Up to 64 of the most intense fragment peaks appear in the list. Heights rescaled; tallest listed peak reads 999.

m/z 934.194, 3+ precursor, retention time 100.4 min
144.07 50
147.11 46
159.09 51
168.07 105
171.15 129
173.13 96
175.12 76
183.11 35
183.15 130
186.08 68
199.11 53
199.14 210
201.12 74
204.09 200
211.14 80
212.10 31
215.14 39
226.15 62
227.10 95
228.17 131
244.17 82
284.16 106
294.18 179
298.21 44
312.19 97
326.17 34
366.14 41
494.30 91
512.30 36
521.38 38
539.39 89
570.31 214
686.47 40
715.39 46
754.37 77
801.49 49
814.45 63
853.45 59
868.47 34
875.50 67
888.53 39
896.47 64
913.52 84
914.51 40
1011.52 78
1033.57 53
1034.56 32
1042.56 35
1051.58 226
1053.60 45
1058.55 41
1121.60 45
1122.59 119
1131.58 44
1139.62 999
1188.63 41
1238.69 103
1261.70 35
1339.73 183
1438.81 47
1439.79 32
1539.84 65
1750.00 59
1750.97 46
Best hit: VVVKLFDSYPITVTVPEVVSRNNPK (confidence 99%)
Modifications: none
Elemental formula: C129H210N32O37
Monoisotopic mass: 2799.5535 Da
Cleavages seen: 17 of 24
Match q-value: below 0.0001
Residues the ladder does not order: K4-L5, S8-Y9, P10-I11, S20-N23
Ions assigned: {"y1": 147.11, "a2": 171.15, "int. TV-CO": 173.13, "int. TV-H2O": 183.11, "int. PI-CO": 183.15, "int. PE-CO": 199.11, "b2": 199.14, "int. TV": 201.12, "int. PI": 211.14, "int. NP": 212.10, "int. IT": 215.14, "y2-H2O": 226.15, "int. PE": 227.10, "int. VK": 228.17, "y2": 244.17, "int. PIT-H2O": 294.18, "b3": 298.21, "int. PIT": 312.19, "int. VPE": 326.17, "b5-H2O": 521.38, "b5": 539.39, "y10^2": 570.31, "b6": 686.47, "y6": 715.39, "b7": 801.49, "y7": 814.45, "y16^2": 875.50, "y8": 913.52, "b9-H2O": 1033.57, "b9-NH3": 1034.56, "y9": 1042.56, "b9": 1051.58, "y10-H2O": 1121.60, "y10-NH3": 1122.59, "y20^2": 1131.58, "y10": 1139.62, "y11": 1238.69, "y12": 1339.73, "y13": 1438.81, "y14": 1539.84, "y16": 1750.00}

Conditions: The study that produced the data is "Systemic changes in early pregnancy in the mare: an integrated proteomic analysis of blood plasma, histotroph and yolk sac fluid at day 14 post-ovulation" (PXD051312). Biological source: Equus caballus. Digestion protease: trypsin. The fragmentation method was HCD.